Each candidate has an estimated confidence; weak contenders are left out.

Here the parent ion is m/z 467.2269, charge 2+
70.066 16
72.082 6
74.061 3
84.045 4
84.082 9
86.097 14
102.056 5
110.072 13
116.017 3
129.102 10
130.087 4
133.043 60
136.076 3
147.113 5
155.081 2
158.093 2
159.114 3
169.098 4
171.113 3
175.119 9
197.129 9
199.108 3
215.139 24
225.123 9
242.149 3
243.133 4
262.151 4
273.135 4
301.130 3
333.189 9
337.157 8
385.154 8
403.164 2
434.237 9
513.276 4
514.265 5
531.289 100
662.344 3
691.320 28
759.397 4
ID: ELC(+57.02)PTGTR (prob. 99%)
PTMs: carbamidomethylation on C3
Chemical formula: C37H64N12O14S
Theoretical neutral mass: 932.4386 Da
Precursor error: +0.7 ppm
Matched intensity: 78%
Cleavages seen: 5 of 7
Species: Sordaria macrospora
Order not shown by the fragments: E1-L2, G6-T7
Labelled peaks:
70.066 16 Imm-P
72.082 6 unassigned
74.061 3 Imm-T
84.045 4 Imm-E-H2O
84.082 9 unassigned
86.097 14 Imm-L/I
102.056 5 a1
110.072 13 unassigned
116.017 3 unassigned
129.102 10 unassigned
130.087 4 unassigned
133.043 60 Imm-C(cam)
136.076 3 unassigned
147.113 5 unassigned
155.081 2 unassigned
158.093 2 y1-NH3
159.114 3 unassigned
169.098 4 unassigned
171.113 3 int. PT-CO
175.119 9 y1
197.129 9 unassigned
199.108 3 int. PT
215.139 24 a2
225.123 9 b2-H2O
242.149 3 unassigned
243.133 4 b2
262.151 4 unassigned
273.135 4 unassigned
301.130 3 unassigned
333.189 9 y3
337.157 8 y6-H2O 2+
385.154 8 b3-H2O
403.164 2 b3
434.237 9 y4
513.276 4 y5-H2O
514.265 5 y5-NH3
531.289 100 y5
662.344 3 unassigned
691.320 28 y6
759.397 4 unassigned

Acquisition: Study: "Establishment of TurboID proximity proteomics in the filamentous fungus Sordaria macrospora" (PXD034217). In terms of species, the sample is from Sordaria macrospora. Experimental condition: material: mycelium; medium: Sordaria Westergaard's medium with 50 nM biotin and 40 mg/L arginine; time: 4 days growth; treatment: biotin boost 10 µM, 30 min; extract: biotin affinity purification (Strep-Tactin). Peptides were generated by digestion with trypsin. The measurements were made on Q Exactive HF. Where isotope peaks gave a fragment's charge, it was converted to its singly charged m/z.